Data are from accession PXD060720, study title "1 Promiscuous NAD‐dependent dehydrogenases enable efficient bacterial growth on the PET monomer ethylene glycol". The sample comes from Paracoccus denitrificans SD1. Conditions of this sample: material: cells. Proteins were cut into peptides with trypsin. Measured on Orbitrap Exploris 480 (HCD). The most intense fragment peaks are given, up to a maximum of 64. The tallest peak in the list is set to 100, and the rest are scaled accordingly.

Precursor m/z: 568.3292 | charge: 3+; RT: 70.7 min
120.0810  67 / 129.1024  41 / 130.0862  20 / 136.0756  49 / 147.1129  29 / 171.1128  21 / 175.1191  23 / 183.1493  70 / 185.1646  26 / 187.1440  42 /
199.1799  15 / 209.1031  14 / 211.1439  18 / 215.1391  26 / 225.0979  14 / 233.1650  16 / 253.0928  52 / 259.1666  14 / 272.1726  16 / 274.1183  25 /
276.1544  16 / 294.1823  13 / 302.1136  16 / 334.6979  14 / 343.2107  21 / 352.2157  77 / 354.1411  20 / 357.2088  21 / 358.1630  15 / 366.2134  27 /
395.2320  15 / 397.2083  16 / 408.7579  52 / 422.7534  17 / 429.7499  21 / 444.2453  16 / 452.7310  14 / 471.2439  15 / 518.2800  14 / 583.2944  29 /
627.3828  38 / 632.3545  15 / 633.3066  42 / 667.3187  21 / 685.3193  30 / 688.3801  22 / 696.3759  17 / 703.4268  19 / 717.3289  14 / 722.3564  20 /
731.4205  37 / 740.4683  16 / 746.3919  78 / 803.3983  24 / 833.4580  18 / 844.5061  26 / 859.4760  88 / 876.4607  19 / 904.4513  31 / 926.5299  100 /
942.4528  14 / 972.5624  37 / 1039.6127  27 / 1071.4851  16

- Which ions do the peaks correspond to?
  m/z 147.1129: y1 +K
m/z 276.1544: y2 +E
m/z 518.2800: y4 +EI
m/z 633.3066: y5 +D
m/z 746.3919: y6 +L
m/z 859.4760: y7 +L
m/z 972.5624: y8 +I
m/z 632.3545: b5
m/z 731.4205: b6 +V
m/z 366.2134: b6 2+
m/z 844.5061: b7 +I
m/z 422.7534: b7 2+
m/z 129.1024: y1-H2O
m/z 130.0862: y1-NH3
m/z 357.2088: b6-H2O 2+
m/z 703.4268: a6
m/z 358.1630: int(LDE)
m/z 471.2439: int(LLDE)
m/z 136.0756: imm(Y)

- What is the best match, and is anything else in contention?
  RKPYSVILLDEIEK
Confidence: confident
Probably mixed in: DHTLFALTDGHVTFK [z=3] - b2 253.0928, y2 294.1823, b3 354.1411, y6 688.3801, y7 803.3983, y8 904.4513